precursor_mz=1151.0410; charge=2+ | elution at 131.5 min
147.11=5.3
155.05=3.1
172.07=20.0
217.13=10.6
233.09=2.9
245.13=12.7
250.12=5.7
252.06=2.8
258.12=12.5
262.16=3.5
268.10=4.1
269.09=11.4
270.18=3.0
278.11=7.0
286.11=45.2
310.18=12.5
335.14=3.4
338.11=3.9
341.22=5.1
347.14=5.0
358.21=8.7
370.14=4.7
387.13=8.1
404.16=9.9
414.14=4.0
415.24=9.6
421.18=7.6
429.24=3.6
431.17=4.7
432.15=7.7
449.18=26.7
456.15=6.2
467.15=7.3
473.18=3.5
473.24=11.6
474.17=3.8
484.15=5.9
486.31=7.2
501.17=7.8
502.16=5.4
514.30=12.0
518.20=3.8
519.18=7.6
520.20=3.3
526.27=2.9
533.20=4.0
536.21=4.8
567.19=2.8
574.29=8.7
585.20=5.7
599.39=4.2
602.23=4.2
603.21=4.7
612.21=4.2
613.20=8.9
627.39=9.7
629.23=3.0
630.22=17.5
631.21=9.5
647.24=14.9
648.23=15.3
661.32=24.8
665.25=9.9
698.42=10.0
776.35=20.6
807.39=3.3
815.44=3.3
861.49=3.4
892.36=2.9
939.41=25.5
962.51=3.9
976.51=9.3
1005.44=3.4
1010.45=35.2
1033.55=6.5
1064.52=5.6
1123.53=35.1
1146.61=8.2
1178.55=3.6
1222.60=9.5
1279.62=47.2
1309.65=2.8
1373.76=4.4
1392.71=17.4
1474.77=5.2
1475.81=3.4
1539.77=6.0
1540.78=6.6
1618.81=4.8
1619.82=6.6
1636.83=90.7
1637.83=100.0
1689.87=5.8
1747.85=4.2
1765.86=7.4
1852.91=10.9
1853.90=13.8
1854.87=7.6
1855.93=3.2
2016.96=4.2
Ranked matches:
#1 NGNYSEPFLGVLAYDSTYYK | 0.99
Chemical formula: C107H149N23O34
Monoisotopic mass: 2300.0637 Da
Precursor mass error: +1.6 ppm
Explained intensity: 75%
Bond coverage: 18 of 19
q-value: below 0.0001
Species: Bdellovibrio bacteriovorus
Stretches of unproven order: N1-G2
Peak labels: {"y1": 147.11, "b2-NH3": 155.05, "b2": 172.07, "PF-CO internal": 217.13, "PF internal": 245.13, "NY-CO internal": 250.12, "a3": 258.12, "b3-H2O": 268.10, "b3-NH3": 269.09, "LGV internal": 270.18, "NY internal": 278.11, "b3": 286.11, "y2": 310.18, "GNY internal": 335.14, "GVLA internal": 341.22, "PFL internal": 358.21, "PFLG internal": 415.24, "a4": 421.18, "b4-H2O": 431.17, "b4-NH3": 432.15, "b4": 449.18, "y3": 473.24, "PFLGV internal": 514.30, "b5-H2O": 518.20, "b5-NH3": 519.18, "b5": 536.21, "y4": 574.29, "PFLGVL internal": 627.39, "b6-H2O": 647.24, "b6-NH3": 648.23, "y5": 661.32, "b6": 665.25, "y6": 776.35, "y7": 939.41, "b9-NH3": 1005.44, "y8": 1010.45, "y9": 1123.53, "b11": 1178.55, "y10": 1222.60, "y11": 1279.62, "y12": 1392.71, "y13": 1539.77, "y13 isotope": 1540.78, "y14-H2O": 1618.81, "y14-H2O isotope": 1619.82, "y14": 1636.83, "y14 isotope": 1637.83, "y15-H2O": 1747.85, "y15": 1765.86, "y16": 1852.91, "y16 isotope": 1853.90}
Likely also present: VISEIASQTNLLAFNAAIEAAR [z=2] - y8 815.44, y9 962.51, y10 1033.55, y13 1373.76

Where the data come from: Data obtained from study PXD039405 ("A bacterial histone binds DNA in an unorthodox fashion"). The sample: organism: Bdellovibrio bacteriovorus; material: cells; extract: whole cell extract; method: Q Exactive, HCD, 120 min gradient. The proteins had been digested by trypsin. The fragmentation method was HCD.